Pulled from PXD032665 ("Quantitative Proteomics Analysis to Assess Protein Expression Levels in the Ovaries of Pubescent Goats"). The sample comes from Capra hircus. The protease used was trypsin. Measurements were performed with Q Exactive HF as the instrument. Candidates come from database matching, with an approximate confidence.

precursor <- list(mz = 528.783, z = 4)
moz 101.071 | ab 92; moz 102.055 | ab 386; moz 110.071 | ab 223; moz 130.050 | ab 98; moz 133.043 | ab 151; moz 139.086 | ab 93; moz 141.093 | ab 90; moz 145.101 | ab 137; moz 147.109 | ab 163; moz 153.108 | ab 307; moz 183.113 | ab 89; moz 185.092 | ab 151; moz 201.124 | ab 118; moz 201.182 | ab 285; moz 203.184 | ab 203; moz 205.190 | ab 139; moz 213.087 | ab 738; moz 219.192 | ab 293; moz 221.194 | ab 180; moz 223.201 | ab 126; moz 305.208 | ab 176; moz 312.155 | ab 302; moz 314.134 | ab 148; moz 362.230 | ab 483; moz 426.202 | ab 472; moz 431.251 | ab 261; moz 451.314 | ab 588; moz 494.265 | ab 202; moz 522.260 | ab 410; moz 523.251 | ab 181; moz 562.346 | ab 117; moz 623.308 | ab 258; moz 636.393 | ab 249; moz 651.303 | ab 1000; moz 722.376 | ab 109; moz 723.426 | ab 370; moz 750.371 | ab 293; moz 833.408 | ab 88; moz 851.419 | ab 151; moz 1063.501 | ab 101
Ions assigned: 101.071 = immonium Q; 102.055 = immonium E; 133.043 = immonium C(cam); 183.113 = int VT-H2O; 185.092 = int PD-CO; 201.124 = int VT; 213.087 = int PD; 305.208 = whole tag; 312.155 = int PDV; 314.134 = int TPD; 362.230 = b1; 451.314 = y1; 494.265 = a2; 522.260 = b2; 562.346 = y2-NH3; 623.308 = a3; 636.393 = y3; 651.303 = b3; 722.376 = a4; 723.426 = y4; 750.371 = b4; 833.408 = b5-H2O; 851.419 = b5; 1063.501 = b7
Likeliest peptide: (itraq8)-GC(cam)EVTPDVNISGQK(itraq8)
Estimated probability: 99%
Formula: C75[13C]14H150N24[15N]2O30S
Monoisotopic mass: 2111.1142 Da
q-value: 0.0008